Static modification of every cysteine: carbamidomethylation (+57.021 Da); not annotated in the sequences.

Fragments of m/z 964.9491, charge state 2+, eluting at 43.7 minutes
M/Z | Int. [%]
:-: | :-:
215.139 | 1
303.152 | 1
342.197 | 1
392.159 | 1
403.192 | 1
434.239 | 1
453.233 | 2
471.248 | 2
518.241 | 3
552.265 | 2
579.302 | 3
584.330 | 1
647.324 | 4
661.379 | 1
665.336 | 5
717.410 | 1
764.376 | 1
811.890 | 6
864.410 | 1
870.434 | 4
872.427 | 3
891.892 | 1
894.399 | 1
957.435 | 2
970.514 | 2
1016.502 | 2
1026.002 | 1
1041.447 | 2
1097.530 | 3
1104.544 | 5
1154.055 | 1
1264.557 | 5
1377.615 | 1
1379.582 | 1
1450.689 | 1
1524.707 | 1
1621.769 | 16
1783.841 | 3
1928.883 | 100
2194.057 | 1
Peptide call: GSYPFICSFPGHVAMMK (confidence 0.90)
PTMs: only the fixed ones
Formula: C88H129N21O22S3
Calculated monoisotopic mass: 1927.8783 Da
Bond coverage: 7 of 16
From protein: Azurin (SAMN05444388_105158, A0A1M5NXA0)
Protein's organism: Flavobacterium johnsoniae
Neutral mass: 1927.884 Da
Explained peaks: internal PFIC (518.241) | y5 (579.302) | b6-H2O (647.324) | b6 (665.336) | y8 (870.434) | b16^2 (891.892) | b8-H2O (894.399) | b9-H2O (1041.447) | y10 (1104.544) | y11 (1264.557) | y13 (1524.707) | y14 (1621.769) | p (1928.883)

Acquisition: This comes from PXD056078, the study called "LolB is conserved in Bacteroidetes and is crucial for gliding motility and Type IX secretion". The sample derives from Flavobacterium johnsoniae. Protein digestion was performed with trypsin. What were the spectra measured on? timsTOF Pro.